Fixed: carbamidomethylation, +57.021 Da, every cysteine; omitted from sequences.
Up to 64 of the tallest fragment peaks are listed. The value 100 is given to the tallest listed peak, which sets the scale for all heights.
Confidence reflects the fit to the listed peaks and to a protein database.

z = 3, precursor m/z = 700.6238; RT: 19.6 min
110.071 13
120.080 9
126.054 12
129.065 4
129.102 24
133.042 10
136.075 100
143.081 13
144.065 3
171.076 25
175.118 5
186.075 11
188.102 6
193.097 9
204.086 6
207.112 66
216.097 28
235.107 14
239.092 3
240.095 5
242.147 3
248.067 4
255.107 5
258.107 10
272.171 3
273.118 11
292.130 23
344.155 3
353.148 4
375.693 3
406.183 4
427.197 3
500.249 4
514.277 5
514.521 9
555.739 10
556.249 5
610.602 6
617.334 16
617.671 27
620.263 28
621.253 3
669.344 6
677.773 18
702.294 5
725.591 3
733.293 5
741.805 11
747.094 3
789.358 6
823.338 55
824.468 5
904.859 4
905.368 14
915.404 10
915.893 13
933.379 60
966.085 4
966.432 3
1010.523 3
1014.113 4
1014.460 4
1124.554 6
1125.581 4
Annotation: 175.118 is y1 +R, 406.183 is y3 +AC, 555.739 is y9 2+, 620.263 is y10 2+ +E, 677.773 is y11 2+ +D, 741.805 is y12 2+ +Q, 823.338 is y13 2+ +Y, 904.859 is y14 2+ +Y, 933.379 is y15 2+ +G, 235.107 is b2 +AY, 292.130 is b3 +G, 733.293 is y12-NH3 2+, 207.112 is a2, 133.042 is imm(C(cam)), 136.075 is imm(Y)
First choice: AYGYYQDETTGRCEACR (confident, 99%)
Mods: only the fixed ones
Theoretical neutral mass: 2098.8473 Da
Error: +1.1 ppm
Explained intensity: 51%
Cleavages seen: 9 of 16
From protein: Tumor necrosis factor receptor superfamily member 16 (NGFR, P08138)
Protein positions: 110-126
Protein's organism: Homo sapiens
Observed mass: 2098.850 Da
Residues the ladder does not order: A1-Y2, T9-E14, A15-C16

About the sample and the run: The sample is from Homo sapiens. Recorded for this sample: material: urine; clinical group: healthy; extract: protein fraction (ultrafiltration retentate, digested); fraction: fraction 6; method: LC-MS/MS, Q Exactive. Ions fragmented via HCD.